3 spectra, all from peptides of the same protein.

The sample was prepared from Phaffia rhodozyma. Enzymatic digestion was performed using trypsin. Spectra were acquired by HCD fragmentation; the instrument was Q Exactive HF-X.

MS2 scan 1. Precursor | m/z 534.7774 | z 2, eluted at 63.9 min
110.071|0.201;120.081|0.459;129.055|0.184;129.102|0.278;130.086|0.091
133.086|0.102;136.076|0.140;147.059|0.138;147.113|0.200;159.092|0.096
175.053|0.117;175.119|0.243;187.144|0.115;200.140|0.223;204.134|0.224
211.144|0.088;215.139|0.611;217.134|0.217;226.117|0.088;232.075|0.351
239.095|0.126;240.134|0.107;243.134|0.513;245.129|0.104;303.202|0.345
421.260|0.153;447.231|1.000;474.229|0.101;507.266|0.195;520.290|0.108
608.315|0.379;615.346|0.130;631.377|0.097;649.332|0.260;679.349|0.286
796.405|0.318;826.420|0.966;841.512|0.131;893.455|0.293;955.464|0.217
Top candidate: IEFATGFQR
Match confidence: 99%
Close rivals: none
What each peak is:
- y1, 175.12
- y4, 507.27
- y5, 608.32
- y6, 679.35
- y7, 826.42
- y8, 955.46
- b2, 243.13
- a2, 215.14
- imm(F), 120.08

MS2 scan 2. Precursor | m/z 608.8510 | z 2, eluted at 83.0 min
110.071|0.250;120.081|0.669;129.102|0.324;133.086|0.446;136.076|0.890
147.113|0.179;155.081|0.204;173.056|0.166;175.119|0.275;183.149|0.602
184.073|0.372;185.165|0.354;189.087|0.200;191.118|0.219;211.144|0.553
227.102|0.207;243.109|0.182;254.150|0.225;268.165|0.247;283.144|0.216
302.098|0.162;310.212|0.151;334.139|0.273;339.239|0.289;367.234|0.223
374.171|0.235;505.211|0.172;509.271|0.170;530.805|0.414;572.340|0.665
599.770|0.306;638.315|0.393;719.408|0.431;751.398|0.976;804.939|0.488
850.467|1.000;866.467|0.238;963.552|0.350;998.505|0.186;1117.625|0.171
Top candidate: VGPLVLENTFK
Match confidence: 99%
Close rivals: none
What each peak is:
- y1, 147.11
- y4, 509.27
- y5, 638.32
- y6, 751.40
- y7, 850.47
- y8, 963.55
- y9++, 530.81
- y10, 1117.63
- b3, 254.15
- b4, 367.23
- a2, 129.10
- a4, 339.24
- int GPL, 268.17
- int PLV, 310.21
- imm(F), 120.08

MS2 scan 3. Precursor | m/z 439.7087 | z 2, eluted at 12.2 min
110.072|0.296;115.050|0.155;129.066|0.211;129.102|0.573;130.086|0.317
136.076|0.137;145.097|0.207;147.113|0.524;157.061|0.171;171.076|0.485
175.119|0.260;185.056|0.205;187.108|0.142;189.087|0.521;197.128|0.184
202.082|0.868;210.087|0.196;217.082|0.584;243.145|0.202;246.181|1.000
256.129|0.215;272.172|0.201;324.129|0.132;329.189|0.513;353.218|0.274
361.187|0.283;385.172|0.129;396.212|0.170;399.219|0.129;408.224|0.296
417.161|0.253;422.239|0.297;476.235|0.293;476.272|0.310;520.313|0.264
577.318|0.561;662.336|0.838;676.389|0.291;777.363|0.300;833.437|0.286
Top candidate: TDSVDDVK
Match confidence: 99%
Close rivals: none
What each peak is:
- y1, 147.11
- y2, 246.18
- y4, 476.24
- y6, 662.34
- y7, 777.36
- b2, 217.08
- y1-H2O, 129.10
- y1-NH3, 130.09
- b4-H2O, 385.17
- a2, 189.09
- int DSVD, 417.16

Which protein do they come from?
leucine--tRNA ligase (A0A0F7SJW3).

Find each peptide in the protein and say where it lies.
VGPLVLENTFK (16-26), IEFATGFQR (98-106), TDSVDDVK (998-1005).

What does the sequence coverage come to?
28 of 1113 residues, which is 3%.